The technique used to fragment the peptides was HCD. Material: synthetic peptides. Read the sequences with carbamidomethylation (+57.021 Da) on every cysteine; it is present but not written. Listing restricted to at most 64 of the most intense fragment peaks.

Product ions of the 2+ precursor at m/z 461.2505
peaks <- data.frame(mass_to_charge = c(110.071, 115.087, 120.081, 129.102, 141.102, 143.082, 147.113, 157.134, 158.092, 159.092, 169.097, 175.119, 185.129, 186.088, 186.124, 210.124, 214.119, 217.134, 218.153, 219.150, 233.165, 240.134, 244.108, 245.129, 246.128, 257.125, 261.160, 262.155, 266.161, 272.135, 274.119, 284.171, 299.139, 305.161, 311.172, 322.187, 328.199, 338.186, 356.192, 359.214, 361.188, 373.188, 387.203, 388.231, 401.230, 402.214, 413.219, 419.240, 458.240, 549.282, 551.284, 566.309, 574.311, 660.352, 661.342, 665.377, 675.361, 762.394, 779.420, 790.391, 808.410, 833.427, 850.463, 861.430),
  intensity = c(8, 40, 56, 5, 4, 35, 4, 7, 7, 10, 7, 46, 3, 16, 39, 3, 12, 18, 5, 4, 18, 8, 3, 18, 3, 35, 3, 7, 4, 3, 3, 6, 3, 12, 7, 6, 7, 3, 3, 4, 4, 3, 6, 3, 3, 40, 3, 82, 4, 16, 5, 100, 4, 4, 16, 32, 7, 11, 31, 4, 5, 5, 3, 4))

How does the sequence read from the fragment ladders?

Precursor neutral mass is 920.486 Da (m/z 461.2505, charge state 2+).

y series, C-terminal end first, starting from the mass of water plus a proton (19.018):
y1 175.119: +156.101 = R
y2 322.187: +147.068 = F
y3 419.240: +97.053 = P
y4 566.309: +147.069 = F
y5 665.377: +99.068 = V
y6 779.420: +114.043 = N
y7 850.463: +71.043 = A
The whole peptide (MH+) lies 71.03 above the last y ion, matching A

b ions read from the N-terminal end; the starting point is a proton (1.007):
b2 143.082: +142.075 = a mass that would fit A + A
b3 257.125: +114.043 = N
b4 356.192: +99.067 = V

Matched to AANVFPFR, 920.487 Da calc.

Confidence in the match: very high
Peak identities:
175.119 y1
322.187 y2
419.240 y3
566.309 y4
665.377 y5
779.420 y6
850.463 y7
143.082 b2
257.125 b3
356.192 b4
158.092 y1-NH3
305.161 y2-NH3
401.230 y3-H2O
402.214 y3-NH3
549.282 y4-NH3
762.394 y6-NH3
833.427 y7-NH3
338.186 b4-H2O
115.087 a2
328.199 a4
186.088 internal AN
186.124 internal NV-CO
214.119 internal NV
217.134 internal FP-CO
245.129 internal FP
361.188 internal NVF
458.240 internal NVFP
120.081 immonium F